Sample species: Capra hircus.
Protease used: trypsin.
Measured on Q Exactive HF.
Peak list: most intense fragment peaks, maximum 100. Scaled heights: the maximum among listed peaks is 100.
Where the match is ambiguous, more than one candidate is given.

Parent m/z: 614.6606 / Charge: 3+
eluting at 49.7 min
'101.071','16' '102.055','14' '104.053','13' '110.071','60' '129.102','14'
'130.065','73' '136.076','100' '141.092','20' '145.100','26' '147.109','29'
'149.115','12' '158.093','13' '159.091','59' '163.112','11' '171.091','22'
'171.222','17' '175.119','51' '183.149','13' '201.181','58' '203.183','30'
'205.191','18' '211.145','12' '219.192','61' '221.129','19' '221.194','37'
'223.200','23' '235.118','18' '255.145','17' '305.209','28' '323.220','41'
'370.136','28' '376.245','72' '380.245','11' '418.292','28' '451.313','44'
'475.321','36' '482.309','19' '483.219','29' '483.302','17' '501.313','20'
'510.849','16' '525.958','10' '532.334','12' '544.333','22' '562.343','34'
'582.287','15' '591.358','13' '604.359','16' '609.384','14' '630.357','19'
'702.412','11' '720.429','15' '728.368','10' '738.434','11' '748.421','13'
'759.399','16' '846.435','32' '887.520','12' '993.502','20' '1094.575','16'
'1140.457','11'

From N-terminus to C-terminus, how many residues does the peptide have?
13 residues.

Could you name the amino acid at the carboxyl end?
Arginine [R].

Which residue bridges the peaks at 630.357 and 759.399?
Subtraction gives 129.042, which matches the residue mass of glutamate (E) (129.043).

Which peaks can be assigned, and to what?
* 102.055 = imm. E
* 158.093 = y1-NH3
* 159.091 = imm. W
* 175.119 = y1
* 376.245 = b1
* 475.321 = b2
* 483.302 = y4-H2O
* 501.313 = y4
* 544.333 = b3-H2O
* 562.343 = b3
* 630.357 = y5
* 720.429 = a4
* 748.421 = b4
* 759.399 = y6
* 846.435 = y7
* 993.502 = y8

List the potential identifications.
(+304.21)-AVSWTFSEENVIR
Probability: 99%